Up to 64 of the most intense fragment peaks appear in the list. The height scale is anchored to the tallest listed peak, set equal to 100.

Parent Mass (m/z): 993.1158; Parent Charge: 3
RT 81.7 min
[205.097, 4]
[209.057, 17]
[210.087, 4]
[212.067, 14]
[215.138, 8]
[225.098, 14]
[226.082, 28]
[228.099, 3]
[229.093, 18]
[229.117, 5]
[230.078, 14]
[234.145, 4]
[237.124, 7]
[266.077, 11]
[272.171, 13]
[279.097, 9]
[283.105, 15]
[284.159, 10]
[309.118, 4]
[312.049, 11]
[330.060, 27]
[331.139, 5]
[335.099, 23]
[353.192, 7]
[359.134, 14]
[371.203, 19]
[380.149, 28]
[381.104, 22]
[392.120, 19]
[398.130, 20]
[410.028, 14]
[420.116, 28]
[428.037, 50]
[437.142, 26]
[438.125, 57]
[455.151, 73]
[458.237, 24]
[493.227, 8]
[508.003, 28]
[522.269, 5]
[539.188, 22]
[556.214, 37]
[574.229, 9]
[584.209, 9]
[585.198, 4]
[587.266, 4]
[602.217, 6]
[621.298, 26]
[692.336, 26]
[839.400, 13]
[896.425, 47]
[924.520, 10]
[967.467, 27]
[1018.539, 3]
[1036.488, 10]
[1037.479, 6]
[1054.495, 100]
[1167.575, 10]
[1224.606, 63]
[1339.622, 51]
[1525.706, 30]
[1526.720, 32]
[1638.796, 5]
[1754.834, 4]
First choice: [Gln->pyro-Glu]-QNGDGFGTSLTYDIWDGISAGFAYSHSK, confident, 99%
Calculated monoisotopic mass: 2976.3202 Da
Precursor mass error: +1.8 ppm
Explained intensity: 69%
Bond coverage: 19 of 27
Measured neutral mass: 2976.326 Da
Ion assignments: 205.097 (int(GF)), 209.057 (b2-NH3), 215.138 (int(LT)), 225.098 (int(SH)), 226.082 (b2), 229.117 (int(DI)), 230.078 (int(GDG)), 234.145 (y2), 266.077 (b3-NH3), 279.097 (int(YD)), 283.105 (b3), 353.192 (y3-H2O), 359.134 (int(WDG)), 371.203 (y3), 381.104 (b4-NH3), 398.130 (b4), 437.142 (b5-H2O), 438.125 (b5-NH3), 455.151 (b5), 458.237 (y4), 493.227 (int(LTYD)), 574.229 (a6), 584.209 (b6-H2O), 585.198 (b6-NH3), 602.217 (b6), 621.298 (y5), 692.336 (y6), 839.400 (y7), 896.425 (y8), 967.467 (y9), 1036.488 (y10-H2O), 1037.479 (y10-NH3), 1054.495 (y10), 1167.575 (y11), 1224.606 (y12), 1339.622 (y13), 1525.706 (y14), 1526.720 (y14 13C), 1638.796 (y15)

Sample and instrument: Protein cleavage by trypsin.